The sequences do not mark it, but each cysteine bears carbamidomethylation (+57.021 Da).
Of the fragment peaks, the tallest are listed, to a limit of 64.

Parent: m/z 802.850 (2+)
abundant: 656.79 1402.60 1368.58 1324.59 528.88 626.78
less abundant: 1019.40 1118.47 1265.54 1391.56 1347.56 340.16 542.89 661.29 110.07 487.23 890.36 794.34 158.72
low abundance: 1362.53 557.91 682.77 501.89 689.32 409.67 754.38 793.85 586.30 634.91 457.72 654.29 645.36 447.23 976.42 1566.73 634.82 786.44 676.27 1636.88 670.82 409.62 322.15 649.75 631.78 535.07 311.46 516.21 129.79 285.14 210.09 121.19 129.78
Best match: TTHFVEGGDAGNRED [90%]
Mods: none; Elemental formula: C65H97N21O27; Monoisotopic mass: 1603.6863 Da; Matched intensity: 36%; Backbone bonds with an ion: 6 of 14; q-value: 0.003; Protein match: Large ribosomal subunit protein uL30 (RPL7, P18124); Location: 224-238; Organism: Homo sapiens; Specificity: one end was not made by the enzyme
Annotated peaks:
661.29 y6
890.36 y9
1019.40 y10
1118.47 y11
1265.54 y12
1402.60 y13
340.16 b3
487.23 b4
586.30 b5
516.21 y4-NH3
322.15 b3-H2O
793.85 precursor-H2O²⁺
794.34 precursor-NH3²⁺
285.14 int HF
110.07 H immonium

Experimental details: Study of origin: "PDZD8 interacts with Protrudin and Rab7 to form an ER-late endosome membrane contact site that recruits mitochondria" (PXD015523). The sample was taken from Homo sapiens. Experimental condition: strain: HCT116; material: cells; treatment: DSP crosslinking; extract: immunoprecipitation, on-bead tryptic digest. Digestion: trypsin. Spectra from Q Exactive Plus. Fragments with a clear isotope pattern were recalculated as singly charged ions.